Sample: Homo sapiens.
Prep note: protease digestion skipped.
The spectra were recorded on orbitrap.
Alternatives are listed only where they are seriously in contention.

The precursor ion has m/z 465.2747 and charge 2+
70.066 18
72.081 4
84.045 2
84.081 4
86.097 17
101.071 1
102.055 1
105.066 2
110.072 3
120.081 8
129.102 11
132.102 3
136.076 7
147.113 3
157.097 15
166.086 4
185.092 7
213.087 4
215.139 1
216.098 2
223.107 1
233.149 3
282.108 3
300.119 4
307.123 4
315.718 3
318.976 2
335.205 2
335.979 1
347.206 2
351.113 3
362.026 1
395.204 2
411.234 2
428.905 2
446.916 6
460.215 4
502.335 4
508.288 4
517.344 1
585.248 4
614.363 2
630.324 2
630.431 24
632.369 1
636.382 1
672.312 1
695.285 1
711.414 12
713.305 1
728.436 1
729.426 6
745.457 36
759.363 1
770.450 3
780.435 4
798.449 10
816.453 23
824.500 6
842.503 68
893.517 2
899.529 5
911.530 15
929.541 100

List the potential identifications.
SPDKRLTL
Probability correct: 0.99
Lower-ranked matches: none

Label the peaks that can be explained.
immonium P = 70.066, immonium K-NH3 = 84.081, immonium L/I = 86.097, y1 = 132.102, a2 = 157.097, b2 = 185.092, int. PD = 213.087, y2-H2O = 215.139, y2 = 233.149, b3-H2O = 282.108, b3 = 300.119, y5^2 = 315.718, y4 = 502.335, y5 = 630.431, int. PDKRLT = 711.414, y6-NH3 = 728.436, y6 = 745.457, a7 = 770.450, b7-H2O = 780.435, b7 = 798.449, y7-H2O = 824.500, y7 = 842.503, precursor = 929.541
Further peaks fit a co-eluting peptide: RTDSIGEKLGRY (3+, m/z 465.58): y3 = 395.204, b4 = 460.215, y4 = 508.288, b6 = 630.324, y5 = 636.382, b7 = 759.363